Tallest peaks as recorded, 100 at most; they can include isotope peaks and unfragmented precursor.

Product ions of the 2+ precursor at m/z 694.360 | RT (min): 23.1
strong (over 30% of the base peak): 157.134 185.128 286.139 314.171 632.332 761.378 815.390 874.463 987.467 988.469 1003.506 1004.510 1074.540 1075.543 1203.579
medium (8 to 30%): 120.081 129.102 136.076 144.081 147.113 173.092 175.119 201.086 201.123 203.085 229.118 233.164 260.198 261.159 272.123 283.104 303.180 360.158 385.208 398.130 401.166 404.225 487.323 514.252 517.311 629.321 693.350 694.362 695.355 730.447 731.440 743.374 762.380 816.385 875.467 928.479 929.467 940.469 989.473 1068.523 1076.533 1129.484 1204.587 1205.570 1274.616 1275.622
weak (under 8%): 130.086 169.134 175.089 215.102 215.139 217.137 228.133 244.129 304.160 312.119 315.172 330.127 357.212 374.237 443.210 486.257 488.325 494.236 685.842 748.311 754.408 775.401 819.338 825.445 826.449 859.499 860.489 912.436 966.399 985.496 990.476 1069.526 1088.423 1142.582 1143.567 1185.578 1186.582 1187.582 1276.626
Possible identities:
1) IAEAEIEN[Deamidated]LTGAR	firm
Modified residues: deamidation on N8; Backbone bonds with an ion: 11 of 12; Source protein: Deubiquitinase OTUD6B (OTUD6B, Q8N6M0); Location: 119-131; Observed mass: 1386.705 Da; Residues the ladder does not order: G11-A12
Matched peaks:
a2	157.134
internal AE-CO	173.092
y1	175.119
b2	185.128
internal AE	201.086
internal N[Deamidated]L-CO	201.123
internal LT	215.139
internal N[Deamidated]L	229.118
internal AEA	272.123
y3	303.180
internal EAE-H2O	312.119
b3	314.171
b3 M+1	315.172
internal EAE	330.127
a4	357.212
b4	385.208
internal AEAE	401.166
y4	404.225
internal EAEI	443.210
a5	486.257
b5	514.252
y5	517.311
y6	632.332
precursor-NH3++	685.842
y7-H2O	743.374
y7	761.378
y7 M+1	762.380
y8	874.463
y8 M+1	875.467
y9-H2O	985.496
y9	1003.506
y9 M+1	1004.510
y10	1074.540
y10 M+1	1075.543
y11-H2O	1185.578
y11-H2O M+1	1186.582
y11-H2O M+2	1187.582
y11	1203.579
y11 M+1	1204.587
y12	1274.616
y12 M+1	1275.622
y12 M+2	1276.626

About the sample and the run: Sample species: Homo sapiens. The sample: run type: fraction series; strain: HEK293; material: cells; fraction: 06. Digestion of the proteins employed trypsin. How were the ions fragmented? By HCD.